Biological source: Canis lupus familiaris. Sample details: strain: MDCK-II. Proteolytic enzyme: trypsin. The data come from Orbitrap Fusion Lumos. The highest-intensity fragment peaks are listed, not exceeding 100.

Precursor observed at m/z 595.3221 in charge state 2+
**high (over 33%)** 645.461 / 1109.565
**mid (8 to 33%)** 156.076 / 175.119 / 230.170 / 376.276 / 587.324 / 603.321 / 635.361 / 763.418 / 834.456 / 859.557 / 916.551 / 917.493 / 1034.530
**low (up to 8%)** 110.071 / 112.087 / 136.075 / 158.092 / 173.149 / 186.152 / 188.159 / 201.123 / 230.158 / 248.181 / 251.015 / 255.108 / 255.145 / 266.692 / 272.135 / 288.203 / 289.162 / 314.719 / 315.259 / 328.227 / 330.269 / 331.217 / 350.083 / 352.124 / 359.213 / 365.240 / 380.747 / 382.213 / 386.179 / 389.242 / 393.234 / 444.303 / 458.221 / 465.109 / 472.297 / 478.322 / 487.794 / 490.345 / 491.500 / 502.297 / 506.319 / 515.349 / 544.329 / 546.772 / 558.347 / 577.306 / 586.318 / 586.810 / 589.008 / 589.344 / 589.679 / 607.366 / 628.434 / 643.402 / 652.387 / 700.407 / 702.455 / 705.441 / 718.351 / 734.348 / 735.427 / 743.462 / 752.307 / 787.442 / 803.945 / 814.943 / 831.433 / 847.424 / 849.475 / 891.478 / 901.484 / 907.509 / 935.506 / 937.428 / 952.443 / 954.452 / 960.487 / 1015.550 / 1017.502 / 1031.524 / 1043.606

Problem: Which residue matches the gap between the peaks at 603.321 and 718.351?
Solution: gap=115.030; residue=aspartate (D); residue mass=115.027

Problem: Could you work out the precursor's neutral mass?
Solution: Using (m/z − 1.00728) × 2, the mass is 1188.630 Da.

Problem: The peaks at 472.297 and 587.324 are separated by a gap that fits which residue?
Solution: A residue mass of 115.027, that of aspartate (D), matches the observed gap of 115.027.

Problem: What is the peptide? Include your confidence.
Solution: (tmt)-ELDLSNNR
Estimated probability: 0.99
Also possible: nothing close

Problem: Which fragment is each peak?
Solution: immonium R-NH3 112.087, y1-NH3+ 158.092, y1+ 175.119, intact tag 230.170, y2-NH3+ 272.135, y2+ 289.162, a1+ 331.217, b1+ 359.213, y3-NH3+ 386.179, a2+ 444.303, b2+ 472.297, p-H2O++ 586.318, p-NH3++ 586.810, b3+ 587.324, y5+ 603.321, b4+ 700.407, y6+ 718.351, b5+ 787.442, y7+ 831.433, b6+ 901.484

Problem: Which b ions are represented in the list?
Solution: b1, b2, b3, b4, b5 and b6.

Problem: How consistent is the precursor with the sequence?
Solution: Against the calculated m/z of 595.3224, the error is -0.4 ppm.

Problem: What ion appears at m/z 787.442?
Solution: The ion observed at m/z 787.442 is b5+. It represents the first 5 residues (ELDLS), charge 1+.